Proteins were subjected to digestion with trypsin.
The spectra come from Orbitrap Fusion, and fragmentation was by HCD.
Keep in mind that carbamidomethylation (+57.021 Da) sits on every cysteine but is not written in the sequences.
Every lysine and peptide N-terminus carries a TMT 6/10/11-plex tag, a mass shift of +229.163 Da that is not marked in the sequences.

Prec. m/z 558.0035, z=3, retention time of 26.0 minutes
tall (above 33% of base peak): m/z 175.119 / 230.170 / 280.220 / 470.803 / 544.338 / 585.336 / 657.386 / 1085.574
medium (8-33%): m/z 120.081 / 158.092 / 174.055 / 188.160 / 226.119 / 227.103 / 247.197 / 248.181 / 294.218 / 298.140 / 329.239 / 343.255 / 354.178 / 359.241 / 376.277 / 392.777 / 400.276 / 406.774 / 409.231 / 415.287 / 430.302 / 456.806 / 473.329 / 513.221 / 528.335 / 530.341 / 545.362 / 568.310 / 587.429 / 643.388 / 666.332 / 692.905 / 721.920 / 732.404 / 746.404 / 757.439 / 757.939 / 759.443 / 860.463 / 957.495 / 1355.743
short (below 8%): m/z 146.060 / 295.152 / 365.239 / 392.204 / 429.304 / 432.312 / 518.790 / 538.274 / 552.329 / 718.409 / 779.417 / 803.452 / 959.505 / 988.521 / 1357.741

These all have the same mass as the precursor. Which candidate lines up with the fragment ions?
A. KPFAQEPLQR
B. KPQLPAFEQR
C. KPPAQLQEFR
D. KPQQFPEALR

D = KPQQFPEALR.

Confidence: high
Ions assigned:
| m/z | ion |
|---|---|
| 230.170 | whole tag |
| 1085.574 | y9 |
| 175.119 | y1 |
| 470.803 | b4(2+) |
| 585.336 | y5 |
| 544.338 | b5(2+) |
| 657.386 | b7(2+) |
| 359.241 | y3 |
| 406.774 | b3(2+) |
| 294.218 | b1(2+) |
| 587.429 | b1 |
| 732.404 | y6 |
| 298.140 | internal-PEA |
| 120.081 | F immonium |
| 158.092 | y1-NH3 |
| 860.463 | y7 |
| 354.178 | internal-PQQ |
| 692.905 | b8(2+) |
| 568.310 | y5-NH3 |
| 988.521 | y8 |
| 552.329 | parent-NH3(3+) |